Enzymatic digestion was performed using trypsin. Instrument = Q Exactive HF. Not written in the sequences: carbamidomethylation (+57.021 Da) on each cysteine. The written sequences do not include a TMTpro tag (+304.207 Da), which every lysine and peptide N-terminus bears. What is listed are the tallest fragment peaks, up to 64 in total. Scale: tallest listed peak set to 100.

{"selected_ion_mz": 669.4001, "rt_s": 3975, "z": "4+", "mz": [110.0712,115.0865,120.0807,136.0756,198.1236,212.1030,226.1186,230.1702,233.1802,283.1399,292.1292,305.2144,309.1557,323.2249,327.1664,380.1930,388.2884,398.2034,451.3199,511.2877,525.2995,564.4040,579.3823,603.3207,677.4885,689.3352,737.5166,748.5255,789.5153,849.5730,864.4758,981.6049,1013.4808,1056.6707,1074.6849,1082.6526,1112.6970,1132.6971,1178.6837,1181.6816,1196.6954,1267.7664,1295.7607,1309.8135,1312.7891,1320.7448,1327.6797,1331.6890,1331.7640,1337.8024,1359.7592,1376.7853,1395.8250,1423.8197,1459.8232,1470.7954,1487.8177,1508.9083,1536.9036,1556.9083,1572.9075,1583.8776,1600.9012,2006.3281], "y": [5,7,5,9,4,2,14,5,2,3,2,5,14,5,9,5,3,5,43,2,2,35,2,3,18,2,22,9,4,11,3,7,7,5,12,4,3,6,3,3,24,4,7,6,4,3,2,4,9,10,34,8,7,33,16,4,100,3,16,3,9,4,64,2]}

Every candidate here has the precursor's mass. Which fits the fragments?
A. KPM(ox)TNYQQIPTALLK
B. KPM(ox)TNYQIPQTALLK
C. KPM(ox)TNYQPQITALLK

The answer is B, KPM(ox)TNYQIPQTALLK.

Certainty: 0.99
Annotated peaks: 136.0756 = imm(Y) | 198.1236 = PQ-CO internal | 226.1186 = PQ internal | 292.1292 = YQ internal | 305.2144 = cleaved tag | 309.1557 = PQT-H2O internal | 327.1664 = PQT internal | 398.2034 = PQTA internal | 451.3199 = y1 | 511.2877 = PQTAL internal | 564.4040 = y2 | 677.4885 = y3 | 737.5166 = b1 | 748.5255 = y4 | 849.5730 = y5 | 981.6049 = b3 | 1056.6707 = y7-H2O | 1074.6849 = y7 | 1082.6526 = b4 | 1132.6971 = b5-CH4SO | 1178.6837 = b5-H2O | 1196.6954 = b5 | 1295.7607 = b6-CH4SO | 1331.7640 = a6 | 1359.7592 = b6 | 1423.8197 = b7-CH4SO | 1459.8232 = a7 | 1470.7954 = b7-NH3 | 1487.8177 = b7 | 1536.9036 = b8-CH4SO | 1572.9075 = a8 | 1583.8776 = b8-NH3 | 1600.9012 = b8